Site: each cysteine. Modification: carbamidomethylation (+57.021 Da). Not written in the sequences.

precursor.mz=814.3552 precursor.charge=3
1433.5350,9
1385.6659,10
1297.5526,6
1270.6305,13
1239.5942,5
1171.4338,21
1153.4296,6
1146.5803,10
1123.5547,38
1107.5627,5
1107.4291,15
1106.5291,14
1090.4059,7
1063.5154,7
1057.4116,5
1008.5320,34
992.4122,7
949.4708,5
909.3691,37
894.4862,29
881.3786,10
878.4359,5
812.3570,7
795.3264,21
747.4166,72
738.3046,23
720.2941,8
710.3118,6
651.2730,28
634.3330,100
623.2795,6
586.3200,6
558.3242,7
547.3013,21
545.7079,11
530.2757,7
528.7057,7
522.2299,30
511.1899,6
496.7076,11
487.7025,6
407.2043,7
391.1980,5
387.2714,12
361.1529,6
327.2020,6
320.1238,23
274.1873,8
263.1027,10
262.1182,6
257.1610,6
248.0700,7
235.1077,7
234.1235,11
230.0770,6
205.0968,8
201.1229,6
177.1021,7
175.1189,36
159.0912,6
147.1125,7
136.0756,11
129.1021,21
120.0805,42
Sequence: RYSDESGNM[+15.9949]DFDNFISCLVR
Certainty: high, 99%
PTMs: oxidation on M9; Chemical formula: C102H153N29O37S2; Monoisotopic mass: 2440.0424 Da; Precursor error: +0.6 ppm; Matched intensity: 79%; Source protein: Calpain small subunit 1 (CAPNS1, P04632); Position in protein: 216-235; Precursor neutral mass: 2440.044 Da; Stretches of unproven order: R1-S3
Peak identities:
m/z 634.33: y5
m/z 747.42: y6
m/z 120.08: Imm-F
m/z 1123.55: y9
m/z 909.37: b8
m/z 175.12: y1
m/z 1008.53: y8
m/z 522.23: b4
m/z 894.49: y7
m/z 651.27: b5
m/z 738.30: b6
m/z 1171.43: b10
m/z 795.33: b7
m/z 547.30: y4
m/z 1107.43: b10-CH4SO
m/z 1106.53: y9-NH3
m/z 1270.63: y10
m/z 387.27: y3
m/z 234.12: internal NF-CO
m/z 136.08: Imm-Y
m/z 263.10: internal DF
m/z 881.38: a8
m/z 1433.54: b12
m/z 274.19: y2
m/z 720.29: b6-H2O
m/z 528.71: b9++
m/z 530.28: y4-NH3
m/z 248.07: internal SC
m/z 992.41: b9-CH4SO
m/z 235.11: internal DF-CO
m/z 407.20: b3
m/z 361.15: internal ISC
m/z 230.08: internal DN
m/z 710.31: a6
m/z 1153.43: b10-H2O
m/z 262.12: internal NF
m/z 201.12: internal IS
m/z 257.16: y2-NH3
m/z 623.28: a5

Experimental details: Origin (species): Homo sapiens. The sample: clinical group: histologically normal; time: fetal; material: ovary; extract: basic reversed-phase peptide fractionation; method: basic reversed-phase fractionation, LTQ Orbitrap Elite; fraction: 01. Digestion was done with trypsin. Fragmentation mode: HCD.